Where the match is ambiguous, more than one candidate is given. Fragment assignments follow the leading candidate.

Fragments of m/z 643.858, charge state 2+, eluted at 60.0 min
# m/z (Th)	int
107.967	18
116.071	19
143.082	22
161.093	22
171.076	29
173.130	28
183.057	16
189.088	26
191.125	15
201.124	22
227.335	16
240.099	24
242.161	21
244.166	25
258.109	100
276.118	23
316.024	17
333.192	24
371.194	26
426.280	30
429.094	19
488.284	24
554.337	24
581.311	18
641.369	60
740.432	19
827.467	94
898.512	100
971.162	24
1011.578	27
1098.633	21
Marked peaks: a2 161.093 | b2-18 171.076 | internal SL-28 173.130 | b2 189.088 | internal SL 201.124 | y2 242.161 | b3-18 258.109 | b3 276.118 | b4-18 371.194 | y4 426.280 | y5 554.337 | y6 641.369 | y7 740.432 | y8 827.467 | y9 898.512 | y10 1011.578 | y11 1098.633
Top candidate: STSLASVSQLASK[Label:13C(6)15N(2)] (99%)
Elemental formula: C47[13C]6H95N13[15N]2O21
Share of listed intensity explained: 71%
Cleavages seen: 9 of 12
Protein: CDKN2A-interacting protein (CDKN2AIP, Q9NXV6)
Location: 387-399
Neutral mass: 1285.701 Da

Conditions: Material from Homo sapiens was analysed. Conditions of this sample: strain: MKN-74; material: cells; health: stomach cancer; fraction: fraction 7. Protein cleavage by trypsin. Setup: Q Exactive, HCD.